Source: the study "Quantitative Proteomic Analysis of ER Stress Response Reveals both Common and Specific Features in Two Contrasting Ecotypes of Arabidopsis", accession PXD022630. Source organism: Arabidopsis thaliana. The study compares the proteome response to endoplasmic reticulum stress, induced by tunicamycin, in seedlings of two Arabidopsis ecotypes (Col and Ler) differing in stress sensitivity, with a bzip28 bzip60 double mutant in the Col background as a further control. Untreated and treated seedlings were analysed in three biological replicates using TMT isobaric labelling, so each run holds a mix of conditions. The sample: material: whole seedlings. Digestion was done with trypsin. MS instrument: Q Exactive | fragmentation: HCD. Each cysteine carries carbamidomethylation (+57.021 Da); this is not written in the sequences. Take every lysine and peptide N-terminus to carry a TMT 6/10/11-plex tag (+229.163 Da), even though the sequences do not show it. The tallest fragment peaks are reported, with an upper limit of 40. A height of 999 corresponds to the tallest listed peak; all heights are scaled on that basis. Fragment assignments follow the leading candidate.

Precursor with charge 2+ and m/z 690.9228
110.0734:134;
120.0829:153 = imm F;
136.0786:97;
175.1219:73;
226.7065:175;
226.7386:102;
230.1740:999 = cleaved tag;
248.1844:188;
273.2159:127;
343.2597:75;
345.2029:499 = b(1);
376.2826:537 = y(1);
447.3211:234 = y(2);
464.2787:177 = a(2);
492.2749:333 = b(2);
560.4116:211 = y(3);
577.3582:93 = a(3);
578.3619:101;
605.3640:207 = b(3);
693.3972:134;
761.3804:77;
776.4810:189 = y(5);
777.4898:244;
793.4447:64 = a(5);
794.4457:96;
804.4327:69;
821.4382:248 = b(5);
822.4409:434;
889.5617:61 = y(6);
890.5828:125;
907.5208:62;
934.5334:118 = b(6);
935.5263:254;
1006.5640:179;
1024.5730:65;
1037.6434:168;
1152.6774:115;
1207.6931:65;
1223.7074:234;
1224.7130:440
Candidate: DFLSELAK (99%)
Precursor mass error: +17.7 ppm | Matched intensity: 52% | Bonds covered: 6 of 7 | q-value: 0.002 | Observed mass: 1379.831 Da | Order taken from the database: S4-E5